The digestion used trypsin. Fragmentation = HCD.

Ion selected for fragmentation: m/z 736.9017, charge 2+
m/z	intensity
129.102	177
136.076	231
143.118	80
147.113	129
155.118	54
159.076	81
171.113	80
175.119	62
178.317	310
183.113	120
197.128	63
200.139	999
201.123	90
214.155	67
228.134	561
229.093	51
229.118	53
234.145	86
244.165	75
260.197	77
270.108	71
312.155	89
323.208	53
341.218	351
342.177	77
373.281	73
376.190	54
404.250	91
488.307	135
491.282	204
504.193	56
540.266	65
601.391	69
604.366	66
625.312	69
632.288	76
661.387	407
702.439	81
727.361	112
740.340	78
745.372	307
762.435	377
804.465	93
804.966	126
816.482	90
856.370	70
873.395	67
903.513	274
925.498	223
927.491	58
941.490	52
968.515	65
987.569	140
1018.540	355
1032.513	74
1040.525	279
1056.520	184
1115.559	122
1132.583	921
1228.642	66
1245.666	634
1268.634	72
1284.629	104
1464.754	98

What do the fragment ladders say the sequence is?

Neutral mass 1471.789 Da (precursor m/z 736.9017, 2+).

y ions read from the C-terminal end; the starting point is water plus a proton (19.018):
y1 147.113: +128.095 = K
y2 260.197: +113.084 = L/I
y3 373.281: +113.084 = L/I
y4 488.307: +115.026 = D
y5 601.391: +113.084 = L/I
y6 702.439: +101.048 = T
y7 816.482: +114.043 = N
y8 903.513: +87.031 = S
y9 1018.540: +115.027 = D
y10 1132.583: +114.043 = N
y11 1245.666: +113.083 = L/I
Step from the last y ion to MH+: 227.13 = possibly A + R, or L/I + N, or Q + V (order not shown)

Start at 1.007 (a proton) and follow the b series from the N-terminus:
b2 228.134: +227.127 = possibly A + R, or L/I + N, or Q + V (order not shown)
b3 341.218: +113.084 = L/I

Sequence with mass gaps: {227.127}LNDSNTLDLLK. L stands for leucine or isoleucine, which have the same mass.

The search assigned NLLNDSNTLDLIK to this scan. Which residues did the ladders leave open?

227.127 = NL (calculated 227.127)
Peptide mass: 1471.788 Da (calculated).

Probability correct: 99%
Annotated peaks: 129.102: y1-H2O | 147.113: y1 | 200.139: a2 | 201.123: internal LD-CO | 228.134: b2 | 229.118: internal LD | 260.197: y2 | 323.208: b3-H2O | 341.218: b3 | 373.281: y3 | 488.307: y4 | 601.391: y5 | 702.439: y6 | 816.482: y7 | 903.513: y8 | 1018.540: y9 | 1115.559: y10-NH3 | 1132.583: y10 | 1228.642: y11-NH3 | 1245.666: y11